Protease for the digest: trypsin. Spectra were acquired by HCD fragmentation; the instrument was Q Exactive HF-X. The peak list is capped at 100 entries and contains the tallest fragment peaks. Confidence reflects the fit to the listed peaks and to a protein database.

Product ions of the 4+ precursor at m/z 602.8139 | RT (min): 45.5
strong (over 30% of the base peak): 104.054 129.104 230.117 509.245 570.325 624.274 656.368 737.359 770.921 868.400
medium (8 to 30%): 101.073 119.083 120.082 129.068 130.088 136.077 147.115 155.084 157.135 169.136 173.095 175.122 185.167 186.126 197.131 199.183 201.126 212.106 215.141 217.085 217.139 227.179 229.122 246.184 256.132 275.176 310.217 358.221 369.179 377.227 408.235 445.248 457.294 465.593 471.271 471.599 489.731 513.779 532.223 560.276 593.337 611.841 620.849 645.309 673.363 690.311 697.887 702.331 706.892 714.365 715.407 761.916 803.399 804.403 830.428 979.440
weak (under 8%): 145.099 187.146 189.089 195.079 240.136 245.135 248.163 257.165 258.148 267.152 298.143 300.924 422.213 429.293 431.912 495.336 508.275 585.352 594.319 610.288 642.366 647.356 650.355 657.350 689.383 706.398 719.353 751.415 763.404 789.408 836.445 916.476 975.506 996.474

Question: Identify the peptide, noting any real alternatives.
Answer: KC[Carbamidomethyl]NELGKPVITATQMLDSM[Oxidation]QK [very high, 99%]

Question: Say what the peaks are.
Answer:
  101.073 Q immonium
  104.054 M immonium
  129.104 y1-H2O
  130.088 y1-NH3
  145.099 internal-TA-CO
  147.115 y1
  155.084 internal-TA-H2O
  169.136 internal-PV-CO
  173.095 internal-TA
  186.126 internal-GK
  187.146 internal-IT-CO
  197.131 internal-PV
  201.126 internal-LD-CO
  212.106 internal-TQ-H2O
  215.141 internal-IT
  217.139 internal-ML-CO
  229.122 internal-LD
  230.117 internal-TQ
  245.135 internal-ML
  257.165 y2-H2O
  258.148 y2-NH3
  275.176 y2
  310.217 internal-PVI
  369.179 y6++
  422.213 y3
  445.248 y4-CH4SO
  471.599 b13+++
  489.731 y8-H2O++
  509.245 y4
  513.779 b9++
  532.223 b4
  560.276 y5-CH4SO
  570.325 b10++
  611.841 b11-H2O++
  620.849 b11++
  624.274 y5
  645.309 b5
  647.356 b12-H2O++
  656.368 b12++
  673.363 y6-CH4SO
  697.887 b13-H2O++
  702.331 b6
  706.892 b13++
  719.353 y6-H2O
  737.359 y6
  761.916 b14-H2O++
  770.921 b14++
  804.403 y7-CH4SO
  830.428 b7
  836.445 b15++
  868.400 y7
  979.440 y8-NH3
  996.474 y8

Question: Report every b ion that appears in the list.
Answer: b4, b5, b6, b7, b9, b10, b11, b12, b13, b14 and b15.